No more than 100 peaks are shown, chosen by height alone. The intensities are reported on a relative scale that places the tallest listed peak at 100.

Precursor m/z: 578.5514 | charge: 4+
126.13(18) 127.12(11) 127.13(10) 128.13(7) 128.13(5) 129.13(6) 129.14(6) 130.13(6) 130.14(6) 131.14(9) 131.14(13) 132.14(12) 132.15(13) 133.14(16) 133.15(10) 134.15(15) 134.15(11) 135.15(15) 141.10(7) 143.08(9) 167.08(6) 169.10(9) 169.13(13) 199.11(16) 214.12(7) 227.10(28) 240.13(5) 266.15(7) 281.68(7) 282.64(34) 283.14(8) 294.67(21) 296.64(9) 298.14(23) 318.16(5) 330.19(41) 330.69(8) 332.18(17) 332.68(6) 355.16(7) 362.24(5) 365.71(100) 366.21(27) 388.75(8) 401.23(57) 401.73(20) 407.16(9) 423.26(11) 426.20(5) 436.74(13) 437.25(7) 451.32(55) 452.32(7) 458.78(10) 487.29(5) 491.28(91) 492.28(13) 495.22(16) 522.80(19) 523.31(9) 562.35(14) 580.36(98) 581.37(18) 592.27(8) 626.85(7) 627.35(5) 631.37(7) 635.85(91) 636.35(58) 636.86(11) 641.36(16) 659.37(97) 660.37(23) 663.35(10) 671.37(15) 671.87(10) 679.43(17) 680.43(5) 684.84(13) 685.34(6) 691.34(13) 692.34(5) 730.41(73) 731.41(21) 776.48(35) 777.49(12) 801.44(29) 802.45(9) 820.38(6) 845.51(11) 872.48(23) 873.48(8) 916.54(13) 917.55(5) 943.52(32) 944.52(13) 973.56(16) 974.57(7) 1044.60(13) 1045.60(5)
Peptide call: [TMTpro]-GEPAAAAAPEAGAS[Phospho]PVEK[TMTpro]
Est. probability: 99%
Explained intensity: 74% | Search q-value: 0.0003 | Protein: Myristoylated alanine-rich C-kinase substrate (MARCKS, P29966) | Organism: Homo sapiens
Annotated peaks: y2 580.36, b4 659.37, y10-H3PO4(2+) 635.85, b2 491.28, b5 730.41, y10-H3PO4(2+) M+1 636.35, y1 451.32, y4 776.48, b8 943.52, b6 801.44, int EP 227.10, b4 M+1 660.37, int EPA 298.14, b7 872.48, b5 M+1 731.41, y8-H3PO4(2+) 522.80, reporter 126.13, y2 M+1 581.37, y3 679.43, b4-H2O 641.36, int EP-CO 199.11, reporter 133.14, y7-H3PO4 973.56, y11-H3PO4(2+) 671.37, reporter 135.15, reporter 134.15, y2-H2O 562.35, b2 M+1 492.28, reporter 131.14, y10(2+) 684.84, y6-H3PO4 916.54, b8 M+1 944.52, reporter 132.15, y8-H3PO4 1044.60, reporter 132.14, y4 M+1 777.49, y10-H3PO4(2+) M+2 636.86, y5-H3PO4 845.51, reporter 127.12, reporter 134.15, y5-H3PO4(2+) 423.26, reporter 133.15, y11-H3PO4(2+) M+1 671.87, y6-H3PO4(2+) 458.78, reporter 127.13, int AA 143.08, b6 M+1 802.45, int PA 169.10, y8-H3PO4(2+) M+1 523.31, reporter 131.14, b7 M+1 873.48, y4(2+) 388.75, int PA-CO 141.10, int AAA 214.12, int PEAG 355.16, a4 631.37, y2-H2O(2+) 281.68, y1 M+1 452.32, reporter 128.13, y7-H3PO4 M+1 974.57, y10(2+) M+1 685.34, reporter 130.13, reporter 129.14, reporter 130.14, reporter 129.13, y8-H3PO4 M+1 1045.60, b1 362.24, y6-H3PO4 M+1 917.55, int PEAGA 426.20, reporter 128.13, y7-H3PO4(2+) 487.29, int PAA 240.13, y3 M+1 680.43

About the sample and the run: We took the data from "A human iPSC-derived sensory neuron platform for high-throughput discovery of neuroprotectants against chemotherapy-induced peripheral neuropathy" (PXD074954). Species sampled: Homo sapiens. The sample: run type: fraction series; extract: Fe-NTA phosphopeptide enrichment; fraction: 9. The proteins were cleaved with trypsin. The measurements used Orbitrap Ascend as the mass spectrometer and HCD for fragmentation.